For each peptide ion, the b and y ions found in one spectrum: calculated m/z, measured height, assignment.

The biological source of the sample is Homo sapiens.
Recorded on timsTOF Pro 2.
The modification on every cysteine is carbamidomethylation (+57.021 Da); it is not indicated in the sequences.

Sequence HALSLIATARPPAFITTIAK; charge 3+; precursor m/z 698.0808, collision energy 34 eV
322.187	88 = b3
409.219	100 = b4
517.809	68 = b10 2+
522.303	27 = b5
533.329	77 = y5
635.388	64 = b6
650.380	71 = b13 2+
706.425	77 = b7
729.427	81 = y14 2+
780.456	83 = b15 2+
881.504	81 = b17 2+
942.569	78 = y18 2+
961.572	54 = y9
973.565	92 = b19 2+
978.088	91 = y19 2+
1034.611	37 = b10
1058.625	45 = y10

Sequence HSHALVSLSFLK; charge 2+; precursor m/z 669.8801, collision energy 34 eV
407.265	76 = y3
494.297	74 = y4
645.347	84 = b6
694.413	29 = y6
793.482	100 = y7
845.463	62 = b8
906.566	69 = y8
932.495	54 = b9
977.603	73 = y9
1079.563	94 = b10
1114.662	56 = y10

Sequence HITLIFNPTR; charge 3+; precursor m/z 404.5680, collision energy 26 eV
352.198	55 = b3
373.219	78 = y3
374.211	56 = y6 2+
465.282	100 = b4
487.262	87 = y4
578.366	80 = b5
634.331	84 = y5

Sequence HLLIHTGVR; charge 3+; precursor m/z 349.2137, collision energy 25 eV
251.150	91 = b2
274.187	54 = y2
285.161	46 = y5 2+
331.209	47 = y3
364.234	63 = b3
398.245	54 = y7 2+
432.257	100 = y4
569.315	49 = y5
682.399	55 = y6

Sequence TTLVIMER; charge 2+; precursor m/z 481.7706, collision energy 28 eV
304.162	65 = y2
435.202	89 = y3
548.286	100 = y4
647.354	66 = y5
760.439	80 = y6
861.486	34 = y7

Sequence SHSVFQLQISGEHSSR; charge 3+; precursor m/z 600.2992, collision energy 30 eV
225.098	68 = b2
312.130	80 = b3
336.657	66 = y6 2+
380.173	66 = y7 2+
400.208	56 = b7 2+
411.199	100 = b4
436.715	71 = y8 2+
464.238	66 = b8 2+
486.242	61 = y4
520.780	74 = b9 2+
558.267	59 = b5
615.284	24 = y5
621.315	51 = y11 2+
672.306	61 = y6
686.326	90 = b6
694.849	75 = y12 2+
725.857	71 = b13 2+
759.338	60 = y7
787.900	51 = y14 2+
799.410	40 = b7
872.422	35 = y8
927.468	25 = b8
1000.481	42 = y9
1040.552	24 = b9
1113.565	21 = y10
1241.623	29 = y11